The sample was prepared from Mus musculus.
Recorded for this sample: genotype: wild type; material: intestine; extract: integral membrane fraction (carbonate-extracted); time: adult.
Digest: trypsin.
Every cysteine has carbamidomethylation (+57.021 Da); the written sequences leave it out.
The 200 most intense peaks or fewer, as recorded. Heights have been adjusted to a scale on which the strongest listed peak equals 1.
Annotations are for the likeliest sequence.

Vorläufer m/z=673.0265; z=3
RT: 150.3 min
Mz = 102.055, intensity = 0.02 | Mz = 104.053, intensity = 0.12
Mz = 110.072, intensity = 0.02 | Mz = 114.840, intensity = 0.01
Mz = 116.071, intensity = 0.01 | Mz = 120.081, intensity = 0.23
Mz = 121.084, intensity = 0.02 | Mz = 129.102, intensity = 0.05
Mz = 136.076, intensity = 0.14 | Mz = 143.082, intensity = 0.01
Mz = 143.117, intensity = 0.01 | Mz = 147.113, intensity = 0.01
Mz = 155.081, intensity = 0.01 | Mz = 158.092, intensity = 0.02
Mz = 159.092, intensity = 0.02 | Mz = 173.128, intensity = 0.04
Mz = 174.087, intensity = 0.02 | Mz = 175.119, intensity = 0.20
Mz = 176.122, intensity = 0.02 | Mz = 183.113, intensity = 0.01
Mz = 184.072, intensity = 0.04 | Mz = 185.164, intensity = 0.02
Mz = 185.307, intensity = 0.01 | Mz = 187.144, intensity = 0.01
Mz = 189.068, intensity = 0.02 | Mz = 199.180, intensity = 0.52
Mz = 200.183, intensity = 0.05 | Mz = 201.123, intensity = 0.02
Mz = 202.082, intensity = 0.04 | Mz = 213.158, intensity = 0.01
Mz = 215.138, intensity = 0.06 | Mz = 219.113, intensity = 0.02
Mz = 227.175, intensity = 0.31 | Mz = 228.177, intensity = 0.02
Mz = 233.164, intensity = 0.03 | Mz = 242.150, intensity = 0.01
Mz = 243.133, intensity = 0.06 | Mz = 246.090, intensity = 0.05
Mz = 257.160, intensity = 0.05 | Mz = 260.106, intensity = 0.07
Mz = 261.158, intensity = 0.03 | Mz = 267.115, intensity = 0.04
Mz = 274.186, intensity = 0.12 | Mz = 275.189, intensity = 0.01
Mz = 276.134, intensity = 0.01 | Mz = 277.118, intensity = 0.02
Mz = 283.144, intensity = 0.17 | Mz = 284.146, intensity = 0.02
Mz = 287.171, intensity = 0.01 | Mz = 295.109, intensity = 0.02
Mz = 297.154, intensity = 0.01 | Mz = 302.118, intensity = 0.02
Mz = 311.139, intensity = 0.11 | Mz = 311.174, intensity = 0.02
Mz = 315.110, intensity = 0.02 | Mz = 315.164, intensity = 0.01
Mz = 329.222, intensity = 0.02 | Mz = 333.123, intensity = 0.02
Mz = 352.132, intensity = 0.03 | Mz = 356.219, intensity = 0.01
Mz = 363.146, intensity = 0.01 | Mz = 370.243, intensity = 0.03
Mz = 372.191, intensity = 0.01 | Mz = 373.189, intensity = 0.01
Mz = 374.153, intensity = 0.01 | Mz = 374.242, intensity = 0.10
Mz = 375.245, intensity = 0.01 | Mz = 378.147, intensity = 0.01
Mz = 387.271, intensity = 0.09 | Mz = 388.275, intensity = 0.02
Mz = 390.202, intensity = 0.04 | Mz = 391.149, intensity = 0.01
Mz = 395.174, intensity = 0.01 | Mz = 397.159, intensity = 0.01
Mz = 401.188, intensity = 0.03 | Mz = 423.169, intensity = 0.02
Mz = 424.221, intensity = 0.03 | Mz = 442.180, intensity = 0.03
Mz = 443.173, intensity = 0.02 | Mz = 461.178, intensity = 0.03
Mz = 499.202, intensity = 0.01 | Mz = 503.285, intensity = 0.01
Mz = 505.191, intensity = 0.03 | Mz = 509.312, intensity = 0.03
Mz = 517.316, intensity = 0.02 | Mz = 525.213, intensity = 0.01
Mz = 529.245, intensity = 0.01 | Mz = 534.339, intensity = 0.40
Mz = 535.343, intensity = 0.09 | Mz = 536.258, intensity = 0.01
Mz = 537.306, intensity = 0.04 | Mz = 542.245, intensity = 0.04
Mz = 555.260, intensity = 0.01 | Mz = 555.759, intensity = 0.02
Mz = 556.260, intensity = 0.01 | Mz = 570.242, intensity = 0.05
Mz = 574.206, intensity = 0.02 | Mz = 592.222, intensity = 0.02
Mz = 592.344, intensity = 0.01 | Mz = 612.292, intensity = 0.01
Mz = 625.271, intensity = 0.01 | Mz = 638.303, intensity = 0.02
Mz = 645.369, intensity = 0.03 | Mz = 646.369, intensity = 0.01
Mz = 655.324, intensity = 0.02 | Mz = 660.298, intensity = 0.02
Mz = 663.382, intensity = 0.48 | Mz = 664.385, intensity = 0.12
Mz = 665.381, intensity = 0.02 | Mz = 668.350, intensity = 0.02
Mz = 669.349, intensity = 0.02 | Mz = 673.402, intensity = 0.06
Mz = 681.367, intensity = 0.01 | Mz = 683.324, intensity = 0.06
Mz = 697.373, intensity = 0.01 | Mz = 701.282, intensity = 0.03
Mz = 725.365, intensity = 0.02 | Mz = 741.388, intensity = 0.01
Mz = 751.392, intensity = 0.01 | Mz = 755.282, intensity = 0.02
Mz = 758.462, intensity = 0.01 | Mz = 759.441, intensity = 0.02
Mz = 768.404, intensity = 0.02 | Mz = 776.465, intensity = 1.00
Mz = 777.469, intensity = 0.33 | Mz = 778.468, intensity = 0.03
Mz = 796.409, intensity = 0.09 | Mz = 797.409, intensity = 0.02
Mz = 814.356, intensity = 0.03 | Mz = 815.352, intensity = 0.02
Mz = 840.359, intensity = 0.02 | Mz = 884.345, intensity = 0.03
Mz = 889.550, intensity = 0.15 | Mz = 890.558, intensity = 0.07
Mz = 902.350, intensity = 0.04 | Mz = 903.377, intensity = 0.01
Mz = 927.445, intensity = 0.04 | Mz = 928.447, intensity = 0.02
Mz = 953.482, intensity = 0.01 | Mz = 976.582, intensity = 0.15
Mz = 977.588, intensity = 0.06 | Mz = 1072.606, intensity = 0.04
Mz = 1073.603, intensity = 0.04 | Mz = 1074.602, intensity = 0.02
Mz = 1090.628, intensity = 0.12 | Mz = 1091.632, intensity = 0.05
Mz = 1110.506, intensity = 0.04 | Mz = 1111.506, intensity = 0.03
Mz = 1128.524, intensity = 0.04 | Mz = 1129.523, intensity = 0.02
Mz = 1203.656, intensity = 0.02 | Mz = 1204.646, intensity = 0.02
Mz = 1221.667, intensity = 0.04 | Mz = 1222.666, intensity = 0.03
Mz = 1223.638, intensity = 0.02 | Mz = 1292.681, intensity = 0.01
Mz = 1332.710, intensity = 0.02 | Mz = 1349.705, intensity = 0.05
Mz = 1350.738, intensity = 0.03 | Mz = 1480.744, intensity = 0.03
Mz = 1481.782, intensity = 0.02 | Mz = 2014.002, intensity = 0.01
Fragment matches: y1+ +R 175.119, y2+ +V 274.186, y3+ +L 387.271, y4+ +F 534.339, y5+ +E 663.382, y6+ +L 776.465, y7+ +I 889.550, y8+ +S 976.582, y9+ +N 1090.628, y10+ +M 1221.667, y12+ +GA 1349.705, y13+ +M 1480.744, b2+ +LI 227.175, b3+ +F 374.242, b4+ +Y 537.306, b5+ +M 668.350, b6+ +G 725.365, b7+ +A 796.409, b8+ +M 927.445, b10+ +NS 1128.524, y1-NH3+ 158.092, y2-NH3+ 257.160, y3-NH3+ 370.243, y4-NH3+ 517.316, y5-H2O+ 645.369, y6-H2O+ 758.462, y6-NH3+ 759.441, y9-H2O+ 1072.606, y10-H2O+ 1203.656, y10-NH3+ 1204.646, y12-NH3+ 1332.710, b10-H2O+ 1110.506, a2+ 199.180, a4+ 509.312, a6+ 697.373, a7+ 768.404, internal-SI-CO 173.128, internal-NS-CO 174.087, internal-SI-H2O 183.113, internal-NS-H2O 184.072, internal-LV-CO 185.164, internal-MG 189.068, internal-SI 201.123, internal-NS 202.082, internal-LV 213.158, internal-LE-CO 215.138, internal-IF-CO 233.164, internal-LE 243.133, internal-MN 246.090, internal-MGA 260.106, internal-IF 261.158, internal-YM-CO 267.115, internal-EF 277.118, internal-FY-CO 283.144, internal-YM 295.109, internal-NSI-H2O 297.154, internal-FY 311.139, internal-MNS-H2O 315.110, internal-NSI 315.164, internal-MNS 333.123, internal-YMG 352.132, internal-ILE 356.219, internal-LEF-H2O 372.191, internal-LEF 390.202, internal-MGAM 391.149, internal-YMGA 423.169, internal-IFY 424.221, internal-FYM 442.180, internal-FYMG 499.202, internal-ILEF 503.285, internal-IFYM 555.260, Imm-E 102.055, Imm-M 104.053, Imm-F 120.081, Imm-Y 136.076, Imm-F M+1 121.084, y1+ M+1 176.122, a2+ M+1 200.183, b2+ M+1 228.177, y2+ M+1 275.189, internal-FY-CO M+1 284.146, b3+ M+1 375.245, y3+ M+1 388.275, y4+ M+1 535.343, y5-H2O+ M+1 646.369, y5+ M+1 664.385, b5+ M+1 669.349, y6+ M+1 777.469, y6+ M+2 778.468, b7+ M+1 797.409, y7+ M+1 890.558, b8+ M+1 928.447, y8+ M+1 977.588, y9-H2O+ M+1 1073.603, y9-H2O+ M+2 1074.602, y9+ M+1 1091.632, b10-H2O+ M+1 1111.506, b10+ M+1 1129.523, y10+ M+1 1222.666
Best candidate: LIFYMGAMNSILEFLVR (99%)
Modified residues: none | Elemental formula: C95H149N21O23S2 | Theoretical neutral mass: 2016.0577 Da | Error: +0.0 ppm | Explained intensity: 85% | Backbone bonds with an ion: 15 of 16 | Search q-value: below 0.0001 | From protein: Large neutral amino acids transporter small subunit 4 (Slc43a2, Q8CGA3) | Neutral mass: 2016.058 Da | Residues whose order the peaks leave open: none